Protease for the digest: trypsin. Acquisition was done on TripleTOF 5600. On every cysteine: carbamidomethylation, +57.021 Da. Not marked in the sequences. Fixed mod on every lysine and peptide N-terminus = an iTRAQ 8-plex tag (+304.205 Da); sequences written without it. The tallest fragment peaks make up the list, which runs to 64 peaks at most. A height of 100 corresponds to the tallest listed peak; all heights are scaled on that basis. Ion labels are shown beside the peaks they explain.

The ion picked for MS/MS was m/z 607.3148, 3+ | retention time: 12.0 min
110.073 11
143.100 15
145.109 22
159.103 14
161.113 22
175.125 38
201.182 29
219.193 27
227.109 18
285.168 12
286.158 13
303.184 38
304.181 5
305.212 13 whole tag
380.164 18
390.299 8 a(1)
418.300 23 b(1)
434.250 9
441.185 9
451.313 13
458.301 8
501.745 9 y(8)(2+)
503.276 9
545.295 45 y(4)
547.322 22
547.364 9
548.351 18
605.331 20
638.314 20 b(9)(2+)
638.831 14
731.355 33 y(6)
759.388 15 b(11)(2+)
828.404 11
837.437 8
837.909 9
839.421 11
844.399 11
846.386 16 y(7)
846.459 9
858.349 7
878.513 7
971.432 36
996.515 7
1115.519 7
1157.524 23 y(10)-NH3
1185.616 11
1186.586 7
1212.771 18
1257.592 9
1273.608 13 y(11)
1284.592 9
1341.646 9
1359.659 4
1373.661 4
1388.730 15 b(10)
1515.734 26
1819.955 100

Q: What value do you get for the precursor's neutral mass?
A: 1818.923 Da, from (m/z − 1.00728) × 3.

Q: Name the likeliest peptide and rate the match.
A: LEVGDRDADIEQR [0.99]

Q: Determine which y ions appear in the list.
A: y4, y6, y7, y8 and y11.

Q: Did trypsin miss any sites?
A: n = 1; after R6.

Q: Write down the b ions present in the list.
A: b1, b9, b10 and b11.